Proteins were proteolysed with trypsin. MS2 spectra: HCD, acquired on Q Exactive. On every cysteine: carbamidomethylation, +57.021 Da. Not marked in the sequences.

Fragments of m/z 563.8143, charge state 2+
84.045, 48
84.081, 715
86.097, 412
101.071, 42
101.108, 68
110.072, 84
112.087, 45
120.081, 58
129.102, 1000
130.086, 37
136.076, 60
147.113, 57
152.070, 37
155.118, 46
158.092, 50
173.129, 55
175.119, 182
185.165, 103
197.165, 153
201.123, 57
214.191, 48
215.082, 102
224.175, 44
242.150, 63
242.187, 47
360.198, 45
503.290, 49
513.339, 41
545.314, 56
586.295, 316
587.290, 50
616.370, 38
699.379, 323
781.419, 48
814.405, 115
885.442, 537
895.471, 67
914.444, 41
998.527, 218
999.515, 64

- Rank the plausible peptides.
  KIADLPENAR (prob. 99%)

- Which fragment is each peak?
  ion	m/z
immonium E-H2O	84.045
immonium K-NH3	84.081
immonium L/I	86.097
a1+	101.108
immonium R-NH3	112.087
y1-NH3+	158.092
y1+	175.119
a2+	214.191
b2-H2O+	224.175
b2+	242.187
y3+	360.198
y5+	586.295
y6+	699.379
y7+	814.405
y8+	885.442
y9+	998.527

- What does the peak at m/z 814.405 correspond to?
  Identity of m/z 814.405: y7+ - the last 7 residues (DLPENAR), charge 1+.

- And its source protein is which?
  Adenylosuccinate synthetase (purA, E6MJV0, Pseudoramibacter alactolyticus), residues 400 to 409.

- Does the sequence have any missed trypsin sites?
  1; cleavage was missed after K1.

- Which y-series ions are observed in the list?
  y1, y3, y5, y6, y7, y8 and y9.